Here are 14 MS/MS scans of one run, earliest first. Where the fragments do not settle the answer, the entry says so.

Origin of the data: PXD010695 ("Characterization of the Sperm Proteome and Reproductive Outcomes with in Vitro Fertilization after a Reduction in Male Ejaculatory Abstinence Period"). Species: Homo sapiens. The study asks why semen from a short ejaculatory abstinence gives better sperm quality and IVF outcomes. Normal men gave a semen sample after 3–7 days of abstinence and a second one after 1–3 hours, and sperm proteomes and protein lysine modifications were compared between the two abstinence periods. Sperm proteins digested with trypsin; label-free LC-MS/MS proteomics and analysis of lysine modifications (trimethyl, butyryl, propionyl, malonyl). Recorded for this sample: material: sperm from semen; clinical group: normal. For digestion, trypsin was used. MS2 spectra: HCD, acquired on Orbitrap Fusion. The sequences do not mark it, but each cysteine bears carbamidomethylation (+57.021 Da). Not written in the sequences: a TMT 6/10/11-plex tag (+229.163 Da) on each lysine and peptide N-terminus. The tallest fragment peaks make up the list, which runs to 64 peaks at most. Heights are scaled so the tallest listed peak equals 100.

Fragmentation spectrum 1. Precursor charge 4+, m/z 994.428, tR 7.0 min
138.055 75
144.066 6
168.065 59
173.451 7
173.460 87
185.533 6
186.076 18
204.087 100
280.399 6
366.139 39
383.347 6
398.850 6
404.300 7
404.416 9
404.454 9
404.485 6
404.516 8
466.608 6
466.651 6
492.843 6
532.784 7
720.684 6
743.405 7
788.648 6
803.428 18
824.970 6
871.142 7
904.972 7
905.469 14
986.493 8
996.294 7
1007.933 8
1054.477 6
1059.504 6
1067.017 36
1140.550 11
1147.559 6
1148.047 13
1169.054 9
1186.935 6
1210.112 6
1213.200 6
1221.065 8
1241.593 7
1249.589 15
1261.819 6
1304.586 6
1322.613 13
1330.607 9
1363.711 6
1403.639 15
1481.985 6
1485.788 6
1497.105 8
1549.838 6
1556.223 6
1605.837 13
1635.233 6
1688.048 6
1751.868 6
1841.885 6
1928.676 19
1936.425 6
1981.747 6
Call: not identified

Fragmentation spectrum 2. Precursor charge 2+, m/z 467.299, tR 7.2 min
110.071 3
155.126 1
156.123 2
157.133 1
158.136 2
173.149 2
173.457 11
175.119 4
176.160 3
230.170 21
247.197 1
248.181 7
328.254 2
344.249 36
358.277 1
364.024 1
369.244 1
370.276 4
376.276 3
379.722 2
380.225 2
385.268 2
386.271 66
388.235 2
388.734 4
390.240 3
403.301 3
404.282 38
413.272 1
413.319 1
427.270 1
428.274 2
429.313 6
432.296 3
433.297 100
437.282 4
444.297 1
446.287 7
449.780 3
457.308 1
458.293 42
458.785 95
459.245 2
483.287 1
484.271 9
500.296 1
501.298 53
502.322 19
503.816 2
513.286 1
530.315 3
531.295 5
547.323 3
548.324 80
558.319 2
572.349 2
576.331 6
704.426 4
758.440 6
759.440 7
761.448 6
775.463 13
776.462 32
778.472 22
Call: no reliable match

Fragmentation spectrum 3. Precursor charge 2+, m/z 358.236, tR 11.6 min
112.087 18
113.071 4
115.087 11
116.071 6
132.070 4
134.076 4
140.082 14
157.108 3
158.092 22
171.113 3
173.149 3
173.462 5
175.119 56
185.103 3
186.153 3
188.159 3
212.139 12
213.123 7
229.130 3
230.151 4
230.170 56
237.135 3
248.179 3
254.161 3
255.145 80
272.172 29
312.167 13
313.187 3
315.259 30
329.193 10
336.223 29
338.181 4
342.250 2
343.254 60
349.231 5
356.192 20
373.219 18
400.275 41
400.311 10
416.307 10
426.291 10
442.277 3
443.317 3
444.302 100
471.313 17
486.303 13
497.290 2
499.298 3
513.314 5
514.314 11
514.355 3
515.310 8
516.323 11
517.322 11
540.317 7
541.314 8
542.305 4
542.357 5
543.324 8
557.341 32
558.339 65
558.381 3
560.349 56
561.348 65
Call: none found

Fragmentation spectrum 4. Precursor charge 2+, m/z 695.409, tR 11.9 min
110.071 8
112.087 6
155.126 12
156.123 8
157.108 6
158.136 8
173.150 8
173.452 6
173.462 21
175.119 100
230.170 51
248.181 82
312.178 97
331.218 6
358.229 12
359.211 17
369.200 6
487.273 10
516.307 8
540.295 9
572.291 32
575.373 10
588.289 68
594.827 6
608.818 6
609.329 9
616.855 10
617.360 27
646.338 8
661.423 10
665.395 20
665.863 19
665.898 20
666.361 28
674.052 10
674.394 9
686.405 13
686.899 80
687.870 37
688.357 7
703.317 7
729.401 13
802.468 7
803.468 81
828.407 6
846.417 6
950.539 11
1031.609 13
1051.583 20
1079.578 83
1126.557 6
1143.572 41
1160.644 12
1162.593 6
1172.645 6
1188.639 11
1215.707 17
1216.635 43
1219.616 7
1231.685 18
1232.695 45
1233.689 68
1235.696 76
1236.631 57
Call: no peptide assigned

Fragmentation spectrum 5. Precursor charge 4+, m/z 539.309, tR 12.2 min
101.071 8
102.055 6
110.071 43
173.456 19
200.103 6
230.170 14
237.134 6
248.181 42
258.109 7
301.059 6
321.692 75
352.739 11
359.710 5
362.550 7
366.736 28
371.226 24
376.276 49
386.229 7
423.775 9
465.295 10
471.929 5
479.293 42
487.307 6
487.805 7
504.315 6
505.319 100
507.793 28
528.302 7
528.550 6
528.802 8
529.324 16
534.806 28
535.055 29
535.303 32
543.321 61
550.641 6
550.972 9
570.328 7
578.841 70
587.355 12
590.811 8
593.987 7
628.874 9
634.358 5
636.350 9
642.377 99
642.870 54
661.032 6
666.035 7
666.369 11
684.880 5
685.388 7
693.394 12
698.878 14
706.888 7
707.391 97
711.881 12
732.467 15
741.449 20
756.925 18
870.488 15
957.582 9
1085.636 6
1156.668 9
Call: unidentified

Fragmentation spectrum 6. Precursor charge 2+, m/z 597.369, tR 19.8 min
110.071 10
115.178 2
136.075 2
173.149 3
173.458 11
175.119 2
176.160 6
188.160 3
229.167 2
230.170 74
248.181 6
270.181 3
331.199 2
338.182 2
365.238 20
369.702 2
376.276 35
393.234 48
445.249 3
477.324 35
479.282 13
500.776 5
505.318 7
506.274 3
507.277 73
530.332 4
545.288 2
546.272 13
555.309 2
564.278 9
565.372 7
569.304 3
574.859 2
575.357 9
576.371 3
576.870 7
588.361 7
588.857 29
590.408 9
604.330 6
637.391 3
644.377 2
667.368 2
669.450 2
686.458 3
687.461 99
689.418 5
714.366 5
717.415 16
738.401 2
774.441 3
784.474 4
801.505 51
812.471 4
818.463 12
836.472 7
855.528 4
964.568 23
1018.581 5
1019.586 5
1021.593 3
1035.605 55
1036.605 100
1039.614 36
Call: unassigned

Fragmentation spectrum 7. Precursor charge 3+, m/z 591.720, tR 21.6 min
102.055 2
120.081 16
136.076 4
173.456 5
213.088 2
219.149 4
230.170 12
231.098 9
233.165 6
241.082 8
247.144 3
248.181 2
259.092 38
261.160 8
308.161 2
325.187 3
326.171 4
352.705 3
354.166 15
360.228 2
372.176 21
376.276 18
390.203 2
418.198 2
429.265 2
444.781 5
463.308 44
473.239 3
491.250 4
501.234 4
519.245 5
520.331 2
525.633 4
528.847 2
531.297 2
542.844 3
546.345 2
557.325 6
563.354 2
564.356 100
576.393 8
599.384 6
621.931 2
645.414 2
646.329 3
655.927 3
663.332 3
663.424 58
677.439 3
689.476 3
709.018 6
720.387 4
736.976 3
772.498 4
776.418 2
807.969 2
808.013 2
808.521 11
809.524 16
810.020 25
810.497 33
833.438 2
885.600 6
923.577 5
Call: none found

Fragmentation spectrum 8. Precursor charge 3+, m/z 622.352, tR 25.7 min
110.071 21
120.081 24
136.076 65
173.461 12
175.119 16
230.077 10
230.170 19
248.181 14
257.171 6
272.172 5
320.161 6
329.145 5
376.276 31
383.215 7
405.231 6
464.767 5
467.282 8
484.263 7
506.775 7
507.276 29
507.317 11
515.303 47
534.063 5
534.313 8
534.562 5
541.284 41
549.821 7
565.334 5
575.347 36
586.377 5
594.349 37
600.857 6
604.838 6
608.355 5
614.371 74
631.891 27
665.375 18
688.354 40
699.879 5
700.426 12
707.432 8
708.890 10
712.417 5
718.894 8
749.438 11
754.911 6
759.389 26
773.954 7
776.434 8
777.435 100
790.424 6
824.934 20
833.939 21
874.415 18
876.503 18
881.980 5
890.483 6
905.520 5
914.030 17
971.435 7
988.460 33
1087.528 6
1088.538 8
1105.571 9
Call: no confident match
Seems to contain ions of: LGDVYVNDAFGTAHR [z=3] - 175.119 [y1], 383.215 [y3], 484.263 [y4], 515.303 [b3], 541.284 [y5], 614.371 [b4], 688.354 [y6], 759.389 [y7], 777.435 [b5], 874.415 [y8], 876.503 [b6], 988.460 [y9], 1087.528 [y10], 1105.571 [b8]

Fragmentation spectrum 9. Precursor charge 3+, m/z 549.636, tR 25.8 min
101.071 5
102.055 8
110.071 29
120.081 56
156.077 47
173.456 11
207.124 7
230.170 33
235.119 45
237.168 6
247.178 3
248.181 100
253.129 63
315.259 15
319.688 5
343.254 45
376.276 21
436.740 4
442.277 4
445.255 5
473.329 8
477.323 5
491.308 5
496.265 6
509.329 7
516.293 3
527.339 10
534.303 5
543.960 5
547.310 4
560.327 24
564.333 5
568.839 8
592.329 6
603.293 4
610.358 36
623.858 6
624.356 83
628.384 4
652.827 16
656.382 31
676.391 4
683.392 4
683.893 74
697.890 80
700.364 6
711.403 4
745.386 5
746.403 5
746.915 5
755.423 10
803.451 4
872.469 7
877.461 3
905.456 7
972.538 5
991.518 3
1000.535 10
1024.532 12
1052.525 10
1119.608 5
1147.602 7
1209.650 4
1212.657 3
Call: unidentified

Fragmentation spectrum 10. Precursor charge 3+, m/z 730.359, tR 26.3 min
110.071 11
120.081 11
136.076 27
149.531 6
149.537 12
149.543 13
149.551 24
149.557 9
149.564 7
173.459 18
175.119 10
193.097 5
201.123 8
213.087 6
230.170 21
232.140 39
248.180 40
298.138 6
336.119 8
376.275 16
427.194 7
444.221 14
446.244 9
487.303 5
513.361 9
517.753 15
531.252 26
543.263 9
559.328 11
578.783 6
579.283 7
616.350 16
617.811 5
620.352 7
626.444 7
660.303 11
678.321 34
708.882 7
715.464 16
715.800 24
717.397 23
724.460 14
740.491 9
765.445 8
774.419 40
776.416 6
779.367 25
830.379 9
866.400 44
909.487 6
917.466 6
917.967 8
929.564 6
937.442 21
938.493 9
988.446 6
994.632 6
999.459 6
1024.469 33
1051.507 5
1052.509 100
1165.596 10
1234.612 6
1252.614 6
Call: no confident match

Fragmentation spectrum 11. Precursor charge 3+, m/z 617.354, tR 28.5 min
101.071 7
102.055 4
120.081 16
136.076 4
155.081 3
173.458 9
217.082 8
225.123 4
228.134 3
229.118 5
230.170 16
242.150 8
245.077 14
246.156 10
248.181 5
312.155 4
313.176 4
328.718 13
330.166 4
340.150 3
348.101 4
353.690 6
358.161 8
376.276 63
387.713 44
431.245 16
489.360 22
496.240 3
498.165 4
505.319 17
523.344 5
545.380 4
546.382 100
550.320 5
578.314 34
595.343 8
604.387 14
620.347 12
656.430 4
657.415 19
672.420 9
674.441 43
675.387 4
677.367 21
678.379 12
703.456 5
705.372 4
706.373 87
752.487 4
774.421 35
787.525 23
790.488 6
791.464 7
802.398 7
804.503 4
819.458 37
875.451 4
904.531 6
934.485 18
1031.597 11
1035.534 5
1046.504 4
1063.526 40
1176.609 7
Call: GGSFQLNELQGLK picked at isotope +1 (strong)
Calculated monoisotopic mass: 1848.0511 Da; Intensity explained: 56%; Bond coverage: 9 of 12
Peak assignments: 101.071 [Q immonium], 102.055 [E immonium], 120.081 [F immonium], 228.134 [internal-LN], 230.170 [tag ion], 242.150 [internal-QL], 376.276 [y1], 431.245 [b3], 489.360 [y2], 546.382 [y3], 550.320 [a4], 578.314 [b4], 656.430 [y4-H2O], 657.415 [y4-NH3], 674.441 [y4], 678.379 [a5], 706.373 [b5], 787.525 [y5], 791.464 [a6], 819.458 [b6]

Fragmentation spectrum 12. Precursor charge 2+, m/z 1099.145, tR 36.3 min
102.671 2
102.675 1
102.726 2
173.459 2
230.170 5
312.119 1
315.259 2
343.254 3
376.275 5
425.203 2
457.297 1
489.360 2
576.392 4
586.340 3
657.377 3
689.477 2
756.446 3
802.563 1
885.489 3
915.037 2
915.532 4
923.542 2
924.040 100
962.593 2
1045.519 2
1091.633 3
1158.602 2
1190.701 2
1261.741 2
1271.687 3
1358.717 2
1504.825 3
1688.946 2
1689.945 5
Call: no reliable match

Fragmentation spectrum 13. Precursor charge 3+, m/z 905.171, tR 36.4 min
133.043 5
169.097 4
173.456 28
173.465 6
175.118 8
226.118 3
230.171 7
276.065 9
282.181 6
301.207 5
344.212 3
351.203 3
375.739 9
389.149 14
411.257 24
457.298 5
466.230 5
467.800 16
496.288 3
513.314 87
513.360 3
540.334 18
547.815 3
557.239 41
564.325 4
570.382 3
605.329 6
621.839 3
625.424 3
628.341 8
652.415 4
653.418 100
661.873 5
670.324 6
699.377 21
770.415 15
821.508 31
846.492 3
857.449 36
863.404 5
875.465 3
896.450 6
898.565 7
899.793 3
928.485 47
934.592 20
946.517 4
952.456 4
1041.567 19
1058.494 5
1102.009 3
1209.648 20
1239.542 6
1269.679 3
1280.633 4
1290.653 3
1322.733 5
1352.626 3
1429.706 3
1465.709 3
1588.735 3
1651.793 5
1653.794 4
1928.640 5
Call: unknown

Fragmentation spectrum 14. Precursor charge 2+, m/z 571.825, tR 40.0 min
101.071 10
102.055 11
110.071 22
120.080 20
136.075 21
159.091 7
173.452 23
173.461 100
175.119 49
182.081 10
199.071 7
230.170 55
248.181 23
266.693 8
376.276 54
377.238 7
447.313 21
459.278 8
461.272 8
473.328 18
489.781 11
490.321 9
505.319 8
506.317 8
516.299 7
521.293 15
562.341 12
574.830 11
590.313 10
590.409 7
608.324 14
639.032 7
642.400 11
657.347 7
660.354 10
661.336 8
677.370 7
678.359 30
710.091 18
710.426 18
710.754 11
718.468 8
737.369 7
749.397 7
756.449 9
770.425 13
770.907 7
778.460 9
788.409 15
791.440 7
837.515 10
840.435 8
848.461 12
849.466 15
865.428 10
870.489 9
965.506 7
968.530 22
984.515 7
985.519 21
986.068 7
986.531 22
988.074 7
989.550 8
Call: unassigned